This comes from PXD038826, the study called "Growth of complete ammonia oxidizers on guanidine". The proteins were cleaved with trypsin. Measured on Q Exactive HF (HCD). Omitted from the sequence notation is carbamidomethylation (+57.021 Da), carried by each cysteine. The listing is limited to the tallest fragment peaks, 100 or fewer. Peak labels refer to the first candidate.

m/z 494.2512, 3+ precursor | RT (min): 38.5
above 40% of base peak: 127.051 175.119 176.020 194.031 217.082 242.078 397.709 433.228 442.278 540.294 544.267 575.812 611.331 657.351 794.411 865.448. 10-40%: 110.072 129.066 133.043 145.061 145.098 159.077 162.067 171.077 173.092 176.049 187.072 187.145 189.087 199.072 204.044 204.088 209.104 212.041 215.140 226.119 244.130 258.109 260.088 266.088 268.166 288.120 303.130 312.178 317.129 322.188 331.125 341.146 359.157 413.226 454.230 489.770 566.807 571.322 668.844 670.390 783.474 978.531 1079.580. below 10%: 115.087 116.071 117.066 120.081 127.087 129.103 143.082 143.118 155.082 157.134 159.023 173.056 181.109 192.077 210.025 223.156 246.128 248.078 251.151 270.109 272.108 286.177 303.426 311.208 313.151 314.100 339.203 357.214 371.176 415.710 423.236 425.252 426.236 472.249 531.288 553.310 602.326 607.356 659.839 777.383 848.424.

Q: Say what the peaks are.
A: 110.07 -> H immonium; 115.09 -> internal-AA-CO; 117.07 -> a1; 143.08 -> internal-AA; 145.06 -> b1; 145.10 -> internal-AT-CO; 155.08 -> internal-AT-H2O; 159.08 -> internal-DA-CO; 173.09 -> internal-AT; 175.12 -> y1; 181.11 -> internal-AH-CO; 187.07 -> internal-DA; 187.15 -> internal-TI-CO; 209.10 -> internal-AH; 215.14 -> internal-TI; 223.16 -> internal-HL-CO; 226.12 -> internal-AAT-H2O; 242.08 -> b2-H2O; 244.13 -> internal-AAT; 251.15 -> internal-HL; 258.11 -> internal-DAA; 260.09 -> b2; 268.17 -> internal-ATI-H2O; 286.18 -> internal-ATI; 303.13 -> a3; 312.18 -> y2; 322.19 -> internal-IAH; 331.13 -> b3; 357.21 -> internal-AATI; 359.16 -> internal-DAAT; 397.71 -> y6(2+); 413.23 -> y3; 423.24 -> internal-TIAH; 433.23 -> y7(2+); 489.77 -> y8(2+); 531.29 -> y9-H2O(2+); 540.29 -> y9(2+); 544.27 -> y4; 566.81 -> y10-H2O(2+); 575.81 -> y10(2+); 602.33 -> y11-H2O(2+); 611.33 -> y11(2+); 657.35 -> y5; 659.84 -> y12-H2O(2+); 668.84 -> y12(2+); 777.38 -> y6-NH3; 794.41 -> y6; 848.42 -> y7-NH3; 865.45 -> y7; 978.53 -> y8; 1079.58 -> y9

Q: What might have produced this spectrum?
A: [+43.0058]-TDAATIAHLMTHR (prob. 0.85)

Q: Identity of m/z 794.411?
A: What appears at m/z 794.411 is y6, namely the last 6 residues (HLMTHR), charge 1+.

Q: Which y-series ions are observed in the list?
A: y1, y2, y3, y4, y5, y6, y7, y8, y9, y10, y11 and y12.